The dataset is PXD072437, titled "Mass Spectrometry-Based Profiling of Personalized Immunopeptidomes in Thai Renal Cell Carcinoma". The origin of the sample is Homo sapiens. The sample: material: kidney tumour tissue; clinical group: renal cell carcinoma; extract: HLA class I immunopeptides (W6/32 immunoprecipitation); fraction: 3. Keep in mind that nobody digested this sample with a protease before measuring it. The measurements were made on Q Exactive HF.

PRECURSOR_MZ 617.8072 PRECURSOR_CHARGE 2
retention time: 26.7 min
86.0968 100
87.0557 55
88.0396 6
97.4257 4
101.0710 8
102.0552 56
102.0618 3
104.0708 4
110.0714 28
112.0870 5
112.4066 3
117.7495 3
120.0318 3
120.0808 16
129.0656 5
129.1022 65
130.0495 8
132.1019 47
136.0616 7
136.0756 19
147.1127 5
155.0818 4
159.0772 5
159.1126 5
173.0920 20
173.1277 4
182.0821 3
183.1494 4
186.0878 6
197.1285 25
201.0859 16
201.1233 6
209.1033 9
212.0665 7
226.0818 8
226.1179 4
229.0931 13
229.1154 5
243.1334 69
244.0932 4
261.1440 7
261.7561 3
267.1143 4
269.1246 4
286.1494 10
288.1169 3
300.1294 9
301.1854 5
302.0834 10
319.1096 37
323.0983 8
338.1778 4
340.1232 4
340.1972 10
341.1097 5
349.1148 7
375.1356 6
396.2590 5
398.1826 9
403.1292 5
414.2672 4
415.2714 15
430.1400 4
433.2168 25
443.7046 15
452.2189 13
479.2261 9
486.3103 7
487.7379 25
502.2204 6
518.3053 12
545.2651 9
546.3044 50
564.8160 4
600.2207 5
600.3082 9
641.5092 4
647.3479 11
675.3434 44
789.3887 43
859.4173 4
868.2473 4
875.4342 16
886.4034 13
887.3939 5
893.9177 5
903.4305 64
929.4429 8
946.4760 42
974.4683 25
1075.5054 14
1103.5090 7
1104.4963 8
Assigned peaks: 132.1019 y1; 261.1440 y2; 286.1494 b2; 433.2168 b3; 546.3044 b4; 675.3434 b5; 338.1778 b5^2+; 789.3887 b6; 903.4305 b7; 452.2189 b7^2+; 974.4683 b8; 487.7379 b8^2+; 1103.5090 b9; 243.1334 y2-18; 269.1246 b2-17; 886.4034 b7-17; 443.7046 b7-17^2+; 479.2261 b8-17^2+; 518.3053 a4; 647.3479 a5; 875.4342 a7; 946.4760 a8; 173.0920 internal-AE-28; 186.0878 internal-NA; 201.0859 internal-AE; 226.0818 internal-EN-18; 229.0931 internal-NN; 244.0932 internal-EN; 300.1294 internal-NNA; 86.0968 Imm-L/I; 87.0557 Imm-N; 102.0552 Imm-E; 112.0870 Imm-R-17; 120.0808 Imm-F
Best match: REFLENNAEL
ID confidence: 0.99
PTMs: none
Elemental formula: C53H83N15O19
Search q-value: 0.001
Observed mass: 1233.600 Da